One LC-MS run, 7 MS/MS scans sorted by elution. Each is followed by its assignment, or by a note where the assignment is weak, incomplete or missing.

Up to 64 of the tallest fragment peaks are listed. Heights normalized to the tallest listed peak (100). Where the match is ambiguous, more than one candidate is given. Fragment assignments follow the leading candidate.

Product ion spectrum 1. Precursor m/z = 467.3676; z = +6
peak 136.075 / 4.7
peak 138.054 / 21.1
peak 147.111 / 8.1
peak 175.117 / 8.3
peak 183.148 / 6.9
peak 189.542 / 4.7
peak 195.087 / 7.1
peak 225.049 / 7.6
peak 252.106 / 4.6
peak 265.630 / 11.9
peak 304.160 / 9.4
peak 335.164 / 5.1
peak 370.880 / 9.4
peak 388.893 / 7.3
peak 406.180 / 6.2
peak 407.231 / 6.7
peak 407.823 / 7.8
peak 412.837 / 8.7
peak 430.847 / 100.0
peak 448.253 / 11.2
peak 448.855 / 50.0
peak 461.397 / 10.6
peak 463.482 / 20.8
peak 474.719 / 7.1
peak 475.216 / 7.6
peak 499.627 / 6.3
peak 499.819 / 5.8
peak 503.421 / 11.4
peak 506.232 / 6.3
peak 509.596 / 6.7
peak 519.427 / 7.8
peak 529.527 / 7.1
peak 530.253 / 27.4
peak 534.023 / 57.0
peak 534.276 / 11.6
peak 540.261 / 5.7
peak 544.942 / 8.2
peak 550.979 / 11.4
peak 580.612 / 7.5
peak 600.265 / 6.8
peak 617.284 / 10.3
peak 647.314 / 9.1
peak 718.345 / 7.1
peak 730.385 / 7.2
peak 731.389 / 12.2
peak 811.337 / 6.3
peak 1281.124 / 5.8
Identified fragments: {"175.117": "y1+ +R", "304.160": "y2+ +E", "530.253": "y4+ +PE", "265.630": "y4++", "617.284": "y5+ +S", "474.719": "y8++ +HGH", "600.265": "y10++ +NH"}
Peptide matches:
#1 NGDPLTHC(+57.02)SDLHHDNHHGHSPEER at M+1 (prob. 80%)
#2 N(+0.98)GDPLTHC(+57.02)SDLHHDNHHGHSPEER (prob. 5%)
Taxon: Homo sapiens; Neutral mass: 2798.162 Da (M+1 peak)

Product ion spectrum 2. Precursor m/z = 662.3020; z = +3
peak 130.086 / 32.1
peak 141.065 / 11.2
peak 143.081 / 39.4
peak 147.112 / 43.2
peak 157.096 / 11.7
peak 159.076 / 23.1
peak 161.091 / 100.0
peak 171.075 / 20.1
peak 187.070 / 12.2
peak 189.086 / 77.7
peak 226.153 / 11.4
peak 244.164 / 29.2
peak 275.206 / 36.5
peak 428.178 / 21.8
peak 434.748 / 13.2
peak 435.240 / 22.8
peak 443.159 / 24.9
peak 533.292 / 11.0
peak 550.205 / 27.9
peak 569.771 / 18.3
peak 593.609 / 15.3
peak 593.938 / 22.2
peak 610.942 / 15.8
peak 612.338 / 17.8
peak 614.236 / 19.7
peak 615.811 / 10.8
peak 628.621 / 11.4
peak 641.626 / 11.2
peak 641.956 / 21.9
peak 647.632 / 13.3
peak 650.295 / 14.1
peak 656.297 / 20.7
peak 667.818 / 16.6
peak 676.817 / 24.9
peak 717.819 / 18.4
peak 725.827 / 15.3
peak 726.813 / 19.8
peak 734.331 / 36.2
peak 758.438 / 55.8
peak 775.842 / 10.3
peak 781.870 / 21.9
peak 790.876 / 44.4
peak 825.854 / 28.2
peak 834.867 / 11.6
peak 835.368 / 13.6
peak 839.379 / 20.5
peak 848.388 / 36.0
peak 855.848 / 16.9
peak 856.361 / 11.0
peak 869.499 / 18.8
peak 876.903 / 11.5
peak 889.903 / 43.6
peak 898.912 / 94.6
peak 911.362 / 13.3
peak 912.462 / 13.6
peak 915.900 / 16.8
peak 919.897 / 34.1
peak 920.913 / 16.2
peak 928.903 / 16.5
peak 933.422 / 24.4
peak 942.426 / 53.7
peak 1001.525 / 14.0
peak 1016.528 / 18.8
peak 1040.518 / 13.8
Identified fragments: {"147.112": "y1+ +K", "275.206": "y2+ +K", "533.292": "y4+ +EE", "758.438": "y6+ +PK", "1001.525": "y8+ +DQ", "676.817": "y11++ +VD(+37.95)V", "734.331": "y12++ +D", "790.876": "y13++ +L", "848.388": "y14++ +D", "898.912": "y15++ +T", "942.426": "y16++ +S", "628.621": "y16+++", "189.086": "b2+ +TS", "726.813": "b13++", "855.848": "b15++ +EE", "919.897": "b16++ +K", "130.086": "y1-NH3+", "434.748": "y7-H2O++", "435.240": "y7-NH3++", "667.818": "y11-H2O++", "781.870": "y13-H2O++", "839.379": "y14-H2O++", "889.903": "y15-H2O++", "933.422": "y16-H2O++", "171.075": "b2-H2O+", "161.091": "a2+", "656.297": "parent-H2O+++", "226.153": "int. PK"}
Peptide matches:
#1 TSTDLDVDVDQPKEEKK, carrying a calcium ion in place of two protons (+37.947 Da) at an undetermined site (prob. 90%)
Taxon: Homo sapiens; Neutral mass: 1983.884 Da

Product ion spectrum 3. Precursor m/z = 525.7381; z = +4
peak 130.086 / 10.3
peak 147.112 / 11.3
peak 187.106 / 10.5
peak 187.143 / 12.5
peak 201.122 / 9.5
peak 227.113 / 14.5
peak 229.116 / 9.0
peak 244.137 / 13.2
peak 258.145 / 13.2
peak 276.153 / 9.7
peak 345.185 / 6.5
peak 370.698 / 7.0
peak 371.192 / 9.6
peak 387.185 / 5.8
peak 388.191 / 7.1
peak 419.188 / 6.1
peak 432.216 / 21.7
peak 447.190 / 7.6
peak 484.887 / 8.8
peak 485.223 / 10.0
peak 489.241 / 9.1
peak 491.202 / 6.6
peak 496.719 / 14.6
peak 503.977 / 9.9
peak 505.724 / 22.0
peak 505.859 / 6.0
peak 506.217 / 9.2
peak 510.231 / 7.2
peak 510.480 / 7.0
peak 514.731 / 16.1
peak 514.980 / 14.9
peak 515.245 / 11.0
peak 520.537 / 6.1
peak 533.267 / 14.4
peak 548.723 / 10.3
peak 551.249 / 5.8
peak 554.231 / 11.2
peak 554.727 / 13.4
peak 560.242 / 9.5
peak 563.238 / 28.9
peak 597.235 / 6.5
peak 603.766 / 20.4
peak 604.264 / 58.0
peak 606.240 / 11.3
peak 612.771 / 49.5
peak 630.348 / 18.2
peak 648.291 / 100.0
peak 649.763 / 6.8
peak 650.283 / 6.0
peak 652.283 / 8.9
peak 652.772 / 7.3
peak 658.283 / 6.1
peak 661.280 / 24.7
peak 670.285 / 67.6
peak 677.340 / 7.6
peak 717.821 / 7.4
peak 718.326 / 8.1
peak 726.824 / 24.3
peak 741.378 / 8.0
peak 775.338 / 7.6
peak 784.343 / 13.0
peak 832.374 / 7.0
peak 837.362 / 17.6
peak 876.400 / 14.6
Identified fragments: {"147.112": "y1+ +K", "276.153": "y2+ +E", "630.348": "y5+ +PKE", "505.724": "y8++ +VD(+37.95)Q", "563.238": "y9++ +D", "612.771": "y10++ +V", "670.285": "y11++ +D", "447.190": "y11+++", "726.824": "y12++ +L", "484.887": "y12+++", "784.343": "y13++ +D", "503.977": "y17++++", "244.137": "b2+ +SR", "345.185": "b3+ +T", "432.216": "b4+ +S", "533.267": "b5+ +T", "648.291": "b6+ +D", "876.400": "b8+ +LD", "130.086": "y1-NH3+", "258.145": "y2-H2O+", "387.185": "y3-H2O+", "741.378": "y6-NH3+", "370.698": "y6-H2O++", "371.192": "y6-NH3++", "496.719": "y8-H2O++", "554.231": "y9-H2O++", "554.727": "y9-NH3++", "603.766": "y10-H2O++", "604.264": "y10-NH3++", "661.280": "y11-H2O++", "717.821": "y12-H2O++", "775.338": "y13-H2O++", "227.113": "b2-NH3+", "201.122": "int. DL-CO", "229.116": "int. DL", "485.223": "y12+++ 13C", "718.326": "y12-H2O++ 13C"}
Peptide matches:
#1 SRTSTDLDVDVDQPKEEK plus a calcium ion in place of two protons (+37.947 Da), site not determined (prob. 90%)
Taxon: Homo sapiens; Neutral mass: 2098.923 Da

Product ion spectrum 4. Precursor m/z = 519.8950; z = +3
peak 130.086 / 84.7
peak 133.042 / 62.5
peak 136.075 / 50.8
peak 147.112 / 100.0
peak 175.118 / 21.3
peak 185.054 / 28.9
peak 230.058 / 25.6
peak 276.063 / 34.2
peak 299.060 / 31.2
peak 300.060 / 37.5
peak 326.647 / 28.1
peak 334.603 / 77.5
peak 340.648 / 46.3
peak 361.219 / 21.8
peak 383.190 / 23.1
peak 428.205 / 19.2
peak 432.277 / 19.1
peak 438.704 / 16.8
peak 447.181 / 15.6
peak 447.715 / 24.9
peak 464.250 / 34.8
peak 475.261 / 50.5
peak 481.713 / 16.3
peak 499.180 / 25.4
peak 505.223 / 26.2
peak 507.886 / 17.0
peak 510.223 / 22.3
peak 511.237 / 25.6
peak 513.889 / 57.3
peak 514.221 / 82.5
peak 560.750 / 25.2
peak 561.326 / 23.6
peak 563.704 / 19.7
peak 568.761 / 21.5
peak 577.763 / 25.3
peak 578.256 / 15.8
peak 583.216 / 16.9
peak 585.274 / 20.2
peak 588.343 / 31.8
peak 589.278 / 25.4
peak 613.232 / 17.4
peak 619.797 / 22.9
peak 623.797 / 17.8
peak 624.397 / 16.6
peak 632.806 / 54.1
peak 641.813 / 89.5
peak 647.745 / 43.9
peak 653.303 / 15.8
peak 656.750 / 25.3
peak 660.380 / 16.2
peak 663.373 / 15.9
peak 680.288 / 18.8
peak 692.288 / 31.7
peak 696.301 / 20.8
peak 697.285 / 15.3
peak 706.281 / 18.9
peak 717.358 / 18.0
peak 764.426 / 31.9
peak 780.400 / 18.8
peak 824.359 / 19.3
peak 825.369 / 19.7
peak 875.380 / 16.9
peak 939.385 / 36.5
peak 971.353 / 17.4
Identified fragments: {"147.112": "y1+ +K", "432.277": "y4+ +VSV", "561.326": "y5+ +E", "660.380": "y6+ +V", "641.813": "y11++", "276.063": "b2+ +C(+57.02)D", "334.603": "b5++ +PE(+37.95)K", "499.180": "b8++ +ETV", "563.704": "b9++ +E", "613.232": "b10++ +V", "656.750": "b11++ +S", "706.281": "b12++ +V", "130.086": "y1-NH3+", "632.806": "y11-H2O++", "647.745": "b11-H2O++", "697.285": "b12-H2O++", "133.042": "a1+", "513.889": "parent-H2O+++", "514.221": "parent-NH3+++"}
Peptide matches:
#1 C(+57.02)DPEKETVEVSVK plus a calcium ion in place of two protons (+37.947 Da), site not determined (prob. 90%)
Taxon: Homo sapiens; Neutral mass: 1556.663 Da

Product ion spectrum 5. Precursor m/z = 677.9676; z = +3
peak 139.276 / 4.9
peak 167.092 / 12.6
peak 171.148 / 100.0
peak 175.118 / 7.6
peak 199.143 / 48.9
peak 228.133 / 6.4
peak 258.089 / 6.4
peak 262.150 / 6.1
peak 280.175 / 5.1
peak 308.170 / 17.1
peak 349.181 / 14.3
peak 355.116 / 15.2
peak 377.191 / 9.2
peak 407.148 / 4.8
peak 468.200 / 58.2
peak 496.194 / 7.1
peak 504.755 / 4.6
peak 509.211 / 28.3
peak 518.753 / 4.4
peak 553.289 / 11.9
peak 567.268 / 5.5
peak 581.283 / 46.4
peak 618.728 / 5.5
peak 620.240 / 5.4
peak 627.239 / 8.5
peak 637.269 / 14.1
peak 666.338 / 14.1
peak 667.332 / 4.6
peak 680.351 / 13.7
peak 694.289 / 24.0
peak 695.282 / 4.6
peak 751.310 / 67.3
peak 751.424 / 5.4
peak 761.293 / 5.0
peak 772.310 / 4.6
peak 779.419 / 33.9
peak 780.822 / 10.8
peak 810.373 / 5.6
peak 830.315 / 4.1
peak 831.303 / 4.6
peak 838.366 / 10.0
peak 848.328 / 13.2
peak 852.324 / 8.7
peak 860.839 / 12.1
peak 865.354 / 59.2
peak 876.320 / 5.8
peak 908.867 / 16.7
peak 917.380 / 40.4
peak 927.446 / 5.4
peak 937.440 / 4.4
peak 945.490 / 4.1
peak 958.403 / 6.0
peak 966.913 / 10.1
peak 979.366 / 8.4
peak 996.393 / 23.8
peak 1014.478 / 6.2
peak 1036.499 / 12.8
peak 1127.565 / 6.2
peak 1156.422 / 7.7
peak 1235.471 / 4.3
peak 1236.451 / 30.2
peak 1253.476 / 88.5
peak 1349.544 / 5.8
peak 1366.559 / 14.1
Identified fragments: {"175.118": "y1+ +R", "262.150": "y2+ +S", "349.181": "y3+ +S", "509.211": "y4+ +C(+57.02)", "637.269": "y5+ +Q", "694.289": "y6+ +G", "751.310": "y7+ +G", "865.354": "y8+ +N", "996.393": "y9+ +M", "1156.422": "y10+ +C(+57.02)", "1253.476": "y11+ +P", "627.239": "y11++", "1366.559": "y12+ +L", "780.822": "y13++ +H(+57.02)", "860.839": "y14++ +C(+57.02)", "917.380": "y15++ +I", "966.913": "y16++ +V", "199.143": "b2+ +VV", "666.338": "b5+ +IC(+57.02)H(+57.02)", "779.419": "b6+ +L", "1036.499": "b8+ +PC(+57.02)", "518.753": "b8++", "620.240": "y5-NH3+", "848.328": "y8-NH3+", "979.366": "y9-NH3+", "1235.471": "y11-H2O+", "1236.451": "y11-NH3+", "618.728": "y11-NH3++", "1349.544": "y12-NH3+", "772.310": "y13-NH3++", "852.324": "y14-NH3++", "908.867": "y15-NH3++", "958.403": "y16-NH3++", "171.148": "a2+", "751.424": "a6+", "258.089": "int. PC(+57.02)", "280.175": "int. H(+57.02)L-CO", "308.170": "int. H(+57.02)L", "355.116": "int. C(+57.02)H(+57.02)", "468.200": "int. IC(+57.02)H(+57.02)", "567.268": "int. VIC(+57.02)H(+57.02)", "581.283": "int. IC(+57.02)H(+57.02)L"}
Peptide matches:
#1 VVIC(+57.02)H(+57.02)LPC(+57.02)MNGGQC(+57.02)SSR (prob. 90%)
Error: -4.8 ppm; Matched intensity: 86%; Bonds covered: 16 of 16; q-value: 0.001; Taxon: Homo sapiens; Neutral mass: 2030.881 Da

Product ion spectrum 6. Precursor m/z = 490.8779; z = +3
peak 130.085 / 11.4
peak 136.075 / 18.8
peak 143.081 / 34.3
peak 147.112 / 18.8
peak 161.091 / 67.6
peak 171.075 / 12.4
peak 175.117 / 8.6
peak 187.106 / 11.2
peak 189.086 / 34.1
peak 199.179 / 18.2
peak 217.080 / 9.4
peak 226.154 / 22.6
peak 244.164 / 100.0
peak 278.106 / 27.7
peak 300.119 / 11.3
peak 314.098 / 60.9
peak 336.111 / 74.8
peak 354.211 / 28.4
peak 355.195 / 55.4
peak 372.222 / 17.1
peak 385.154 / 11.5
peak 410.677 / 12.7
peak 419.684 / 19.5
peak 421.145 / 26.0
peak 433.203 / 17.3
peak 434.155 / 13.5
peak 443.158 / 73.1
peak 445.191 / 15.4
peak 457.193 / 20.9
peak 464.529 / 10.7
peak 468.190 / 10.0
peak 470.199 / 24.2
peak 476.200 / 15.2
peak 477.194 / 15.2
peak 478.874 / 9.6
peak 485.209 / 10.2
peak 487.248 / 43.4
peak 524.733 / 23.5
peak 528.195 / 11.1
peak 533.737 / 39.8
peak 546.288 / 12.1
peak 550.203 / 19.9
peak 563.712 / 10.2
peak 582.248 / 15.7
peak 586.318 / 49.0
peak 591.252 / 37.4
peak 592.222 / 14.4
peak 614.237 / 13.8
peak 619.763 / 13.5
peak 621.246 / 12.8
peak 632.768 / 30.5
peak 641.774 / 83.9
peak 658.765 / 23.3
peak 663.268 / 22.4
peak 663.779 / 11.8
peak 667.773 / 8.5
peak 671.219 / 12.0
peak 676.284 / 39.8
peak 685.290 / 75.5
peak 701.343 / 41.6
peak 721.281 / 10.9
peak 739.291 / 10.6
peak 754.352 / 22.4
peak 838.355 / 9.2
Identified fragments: {"147.112": "y1+ +K", "244.164": "y2+ +P", "372.222": "y3+ +Q", "487.248": "y4+ +D", "586.318": "y5+ +V", "739.291": "y6+ +D(+37.95)", "838.355": "y7+ +V", "419.684": "y7++", "477.194": "y8++ +D", "533.737": "y9++ +L", "591.252": "y10++ +D", "641.774": "y11++ +T", "685.290": "y12++ +S", "457.193": "y12+++", "189.086": "b2+ +TS", "130.085": "y1-NH3+", "226.154": "y2-H2O+", "354.211": "y3-H2O+", "355.195": "y3-NH3+", "721.281": "y6-H2O+", "410.677": "y7-H2O++", "468.190": "y8-H2O++", "524.733": "y9-H2O++", "582.248": "y10-H2O++", "632.768": "y11-H2O++", "676.284": "y12-H2O++", "171.075": "b2-H2O+", "161.091": "a2+", "217.080": "int. TD", "445.191": "int. TDLD"}
Peptide matches:
#1 TSTDLDVDVDQPK with a calcium ion in place of two protons (+37.947 Da); the site is not settled (prob. 90%)
Taxon: Homo sapiens; Neutral mass: 1469.612 Da

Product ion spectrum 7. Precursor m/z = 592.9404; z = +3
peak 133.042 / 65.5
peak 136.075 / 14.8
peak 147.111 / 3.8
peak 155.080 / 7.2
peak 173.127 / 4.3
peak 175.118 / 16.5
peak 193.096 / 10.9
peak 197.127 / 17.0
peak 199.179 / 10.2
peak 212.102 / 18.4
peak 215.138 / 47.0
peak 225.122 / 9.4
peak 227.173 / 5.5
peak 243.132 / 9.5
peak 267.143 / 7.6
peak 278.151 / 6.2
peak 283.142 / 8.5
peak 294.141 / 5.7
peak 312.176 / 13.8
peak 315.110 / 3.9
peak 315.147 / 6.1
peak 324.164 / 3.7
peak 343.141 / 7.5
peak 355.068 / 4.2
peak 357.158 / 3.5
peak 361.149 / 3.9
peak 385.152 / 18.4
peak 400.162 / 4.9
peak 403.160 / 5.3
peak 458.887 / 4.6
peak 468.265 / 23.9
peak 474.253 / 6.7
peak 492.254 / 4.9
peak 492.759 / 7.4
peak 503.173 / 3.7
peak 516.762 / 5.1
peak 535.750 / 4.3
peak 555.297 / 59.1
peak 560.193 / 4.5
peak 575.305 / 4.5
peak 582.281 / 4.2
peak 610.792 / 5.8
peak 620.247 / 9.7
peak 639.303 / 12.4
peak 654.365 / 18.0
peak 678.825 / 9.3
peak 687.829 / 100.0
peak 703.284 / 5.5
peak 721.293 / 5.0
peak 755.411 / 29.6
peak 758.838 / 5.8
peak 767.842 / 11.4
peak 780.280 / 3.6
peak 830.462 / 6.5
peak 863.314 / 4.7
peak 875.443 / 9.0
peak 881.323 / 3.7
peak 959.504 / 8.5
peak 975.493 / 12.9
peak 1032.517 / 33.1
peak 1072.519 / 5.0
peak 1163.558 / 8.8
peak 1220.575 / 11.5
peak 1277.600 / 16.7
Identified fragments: no assignments
Peptide matches: no peptide assigned
Neutral mass: 1775.799 Da

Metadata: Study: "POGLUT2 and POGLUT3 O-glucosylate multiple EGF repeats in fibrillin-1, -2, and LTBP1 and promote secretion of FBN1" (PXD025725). Source species: Homo sapiens. The study maps O-glucosylation of EGF repeats on fibrillin-1, fibrillin-2 and LTBP1 by the O-glucosyltransferases POGLUT2 and POGLUT3. Endogenous FBN1 immunoprecipitated from primary dermal fibroblast medium and recombinant protein fragments expressed in wild-type or POGLUT2/3 double-knockout HEK293T cells were digested and analysed by LC-MS/MS to find and quantify modified peptides. Conditions of this sample: strain: HEK293T; material: recombinant protein purified from conditioned medium; genotype: wild type; protein: LTBP1. Cleavage enzyme: trypsin. Mass spectrometer: Q Exactive. Fragmentation method: HCD.